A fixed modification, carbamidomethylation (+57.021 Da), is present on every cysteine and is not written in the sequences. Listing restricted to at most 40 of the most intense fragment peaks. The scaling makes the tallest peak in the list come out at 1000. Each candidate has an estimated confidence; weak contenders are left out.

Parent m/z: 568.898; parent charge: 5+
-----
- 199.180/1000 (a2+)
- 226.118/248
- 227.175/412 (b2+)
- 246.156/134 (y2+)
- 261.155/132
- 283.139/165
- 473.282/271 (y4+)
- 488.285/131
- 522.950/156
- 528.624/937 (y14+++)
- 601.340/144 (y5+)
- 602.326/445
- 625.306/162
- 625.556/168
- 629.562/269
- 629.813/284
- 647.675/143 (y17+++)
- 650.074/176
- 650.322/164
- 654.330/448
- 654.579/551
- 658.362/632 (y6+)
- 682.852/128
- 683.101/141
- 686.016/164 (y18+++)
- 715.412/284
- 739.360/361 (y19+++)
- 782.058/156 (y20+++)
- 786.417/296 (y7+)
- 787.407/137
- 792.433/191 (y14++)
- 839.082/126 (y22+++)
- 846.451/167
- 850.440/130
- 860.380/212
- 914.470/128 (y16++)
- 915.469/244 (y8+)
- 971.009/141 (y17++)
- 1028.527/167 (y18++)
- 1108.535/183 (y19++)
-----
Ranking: {"ILVGNKCDLEDERVVGKEQGQNLAR": "99%"}
Modifications: only the fixed ones; Calculated monoisotopic mass: 2839.4610 Da; Measured neutral mass: 2839.454 Da

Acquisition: Sample species: Homo sapiens. Sample details: clinical group: rheumatoid arthritis; material: CD4+ T cells; treatment: tocilizumab; time: 4 months; method: LC-MS/MS Q Exactive. Fragment ions were generated by HCD.